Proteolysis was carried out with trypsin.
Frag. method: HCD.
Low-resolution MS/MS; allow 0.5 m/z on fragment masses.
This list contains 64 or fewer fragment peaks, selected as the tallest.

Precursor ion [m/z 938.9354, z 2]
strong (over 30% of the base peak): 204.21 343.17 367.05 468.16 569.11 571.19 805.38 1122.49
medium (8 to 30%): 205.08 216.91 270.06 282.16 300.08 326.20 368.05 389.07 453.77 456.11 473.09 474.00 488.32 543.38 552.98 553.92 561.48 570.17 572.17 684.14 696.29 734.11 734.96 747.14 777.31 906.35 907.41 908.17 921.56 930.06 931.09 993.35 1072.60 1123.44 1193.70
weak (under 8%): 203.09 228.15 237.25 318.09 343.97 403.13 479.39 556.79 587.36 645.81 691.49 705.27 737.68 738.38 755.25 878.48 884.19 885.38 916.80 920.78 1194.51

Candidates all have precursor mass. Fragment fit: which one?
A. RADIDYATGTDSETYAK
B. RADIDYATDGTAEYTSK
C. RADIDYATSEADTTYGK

C, sequence RADIDYATSEADTTYGK. Number of matched b and y ions: 10 for A, 10 for B and 21 for C.

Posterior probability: 0.99
Peak assignments: 204.21 y2, 228.15 b2, 326.20 b3-NH3, 343.17 b3, 367.05 y3, 368.05 y3 iso1, 453.77 b8^2+, 456.11 b4, 468.16 y4, 569.11 y5, 570.17 y5 iso1, 571.19 b5, 572.17 b5 iso1, 684.14 y6, 705.27 b13^2+, 734.11 b6, 734.96 b6 iso1, 738.38 y7-NH3, 755.25 y7, 777.31 a7, 805.38 b7, 878.48 a8, 884.19 y8, 906.35 b8, 907.41 b8 iso1, 930.06 p-H2O^2+, 993.35 b9, 1072.60 y10, 1122.49 b10, 1123.44 b10 iso1, 1193.70 b11, 1194.51 b11 iso1